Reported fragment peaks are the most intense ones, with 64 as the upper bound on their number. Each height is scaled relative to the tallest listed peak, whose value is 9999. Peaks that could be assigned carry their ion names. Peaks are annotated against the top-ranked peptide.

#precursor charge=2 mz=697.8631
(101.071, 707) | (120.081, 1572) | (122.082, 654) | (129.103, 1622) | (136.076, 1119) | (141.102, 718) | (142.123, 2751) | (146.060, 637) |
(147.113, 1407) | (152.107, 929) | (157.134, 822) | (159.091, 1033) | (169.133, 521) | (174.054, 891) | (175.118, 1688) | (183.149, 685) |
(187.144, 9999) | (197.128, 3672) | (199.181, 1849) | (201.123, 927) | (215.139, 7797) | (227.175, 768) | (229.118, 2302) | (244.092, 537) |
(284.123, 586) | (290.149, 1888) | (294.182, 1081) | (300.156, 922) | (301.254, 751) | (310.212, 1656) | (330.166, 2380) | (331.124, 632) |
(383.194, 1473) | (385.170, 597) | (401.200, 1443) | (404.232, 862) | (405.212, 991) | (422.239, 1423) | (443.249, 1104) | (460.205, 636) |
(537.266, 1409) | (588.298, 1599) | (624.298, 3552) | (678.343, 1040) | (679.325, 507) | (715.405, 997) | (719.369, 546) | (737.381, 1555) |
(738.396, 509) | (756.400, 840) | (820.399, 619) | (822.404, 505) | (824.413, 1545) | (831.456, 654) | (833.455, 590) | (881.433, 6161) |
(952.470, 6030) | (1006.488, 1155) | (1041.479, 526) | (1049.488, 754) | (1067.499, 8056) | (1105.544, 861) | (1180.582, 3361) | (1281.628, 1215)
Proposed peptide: not identified

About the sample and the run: The sample: method: Q Exactive HF. Digestion: trypsin. Peptides were fragmented with HCD.